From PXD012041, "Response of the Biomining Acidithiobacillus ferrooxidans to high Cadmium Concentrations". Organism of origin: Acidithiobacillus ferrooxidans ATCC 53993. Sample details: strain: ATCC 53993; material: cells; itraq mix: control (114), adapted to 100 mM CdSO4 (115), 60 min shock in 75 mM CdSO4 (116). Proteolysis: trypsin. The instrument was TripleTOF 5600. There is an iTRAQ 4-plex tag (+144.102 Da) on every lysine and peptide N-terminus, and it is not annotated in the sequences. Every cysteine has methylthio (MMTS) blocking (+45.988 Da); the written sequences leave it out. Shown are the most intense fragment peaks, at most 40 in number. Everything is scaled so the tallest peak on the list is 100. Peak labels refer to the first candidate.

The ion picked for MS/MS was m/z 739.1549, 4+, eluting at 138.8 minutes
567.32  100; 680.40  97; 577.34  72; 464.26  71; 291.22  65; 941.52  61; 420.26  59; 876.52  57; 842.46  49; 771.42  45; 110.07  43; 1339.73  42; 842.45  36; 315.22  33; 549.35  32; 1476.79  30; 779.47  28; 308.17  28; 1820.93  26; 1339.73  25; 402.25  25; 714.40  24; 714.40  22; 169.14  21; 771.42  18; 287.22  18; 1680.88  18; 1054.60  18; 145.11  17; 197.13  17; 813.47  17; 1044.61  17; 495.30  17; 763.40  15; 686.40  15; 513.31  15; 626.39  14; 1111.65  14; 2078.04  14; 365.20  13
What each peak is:
291.22,y1 +K
420.26,y2 +E
567.32,y3 +F
680.40,y4 +L
779.47,y5 +V
876.52,y6 +P
1044.61,y8 +PA
308.17,b1 +Y
464.26,b3 +VG
577.34,b4 +L
714.40,b5 +H
771.42,b6 +G
842.46,b7 +A
941.52,b8 +V
1054.60,b9 +I
1111.65,b10 +G
1339.73,b12 +ID
1476.79,b13 +H
1680.88,b15 +FG
2078.04,b20
402.25,y2-H2O
1820.93,b17-H2O
549.35,a4
686.40,a5
110.07,imm(H)
Ranked matches:
- YVGLHGAVIGIDHFGASAPAPVLFEK (secure, 99%)
Chemical formula: C134[13C]6H213N33[15N]2O35 | Calculated monoisotopic mass: 2952.6105 Da | Error: -6.8 ppm | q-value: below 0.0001 | Source protein: Transketolase (tkt-2, B7JBD0) | Taxon: Acidithiobacillus ferrooxidans